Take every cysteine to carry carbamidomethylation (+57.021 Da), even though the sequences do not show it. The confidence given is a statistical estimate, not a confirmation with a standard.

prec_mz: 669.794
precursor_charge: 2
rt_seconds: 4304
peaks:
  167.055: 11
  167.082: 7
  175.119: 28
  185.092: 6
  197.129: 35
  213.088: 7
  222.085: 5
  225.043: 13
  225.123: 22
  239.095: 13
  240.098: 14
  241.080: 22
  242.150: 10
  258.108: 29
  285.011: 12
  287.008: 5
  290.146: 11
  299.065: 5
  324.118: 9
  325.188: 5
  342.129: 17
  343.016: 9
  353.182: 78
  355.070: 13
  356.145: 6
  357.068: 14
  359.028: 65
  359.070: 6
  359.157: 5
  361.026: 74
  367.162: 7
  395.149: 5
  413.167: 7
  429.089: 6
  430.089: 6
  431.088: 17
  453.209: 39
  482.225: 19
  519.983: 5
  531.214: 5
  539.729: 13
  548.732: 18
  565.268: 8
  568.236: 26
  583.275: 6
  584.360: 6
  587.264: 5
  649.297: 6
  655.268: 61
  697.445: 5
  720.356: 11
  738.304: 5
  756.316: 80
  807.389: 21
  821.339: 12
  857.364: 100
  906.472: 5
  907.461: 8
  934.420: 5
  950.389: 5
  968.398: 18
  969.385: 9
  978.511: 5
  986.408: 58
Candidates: {"[-17.0265]-QIQETTSDYDR": "99%"}
Modifications: cyclisation to pyroglutamate on the N-terminus | Chemical formula: C55H83N15O24 | Backbone bonds with an ion: 9 of 10 | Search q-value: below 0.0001 | Protein: Chaperonin GroEL (groEL, O67943) | Residues whose order the peaks leave open: Q1-I2
What each peak is:
  175.12 y1
  290.15 y2
  453.21 y3
  568.24 y4
  655.27 y5
  756.32 y6
  857.36 y7
  986.41 y8
  225.12 b2
  353.18 b3
  482.23 b4
  583.28 b5
  738.30 y6-H2O
  968.40 y8-H2O
  969.39 y8-NH3
  548.73 y9-H2O++
  565.27 b5-H2O
  197.13 a2
  325.19 a3
  240.10 QE-H2O internal
  242.15 IQ internal
  258.11 QE internal
  359.16 QET internal

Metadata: Source species: Aquifex aeolicus. Recorded for this sample: strain: VF5; material: cells; medium: SME mineral medium with thiosulfate under H2/CO2; time: late exponential phase; extract: total protein extract (5% SDS), S-Trap digestion. Proteins were cut into peptides with trypsin. Measured on Q Exactive (HCD).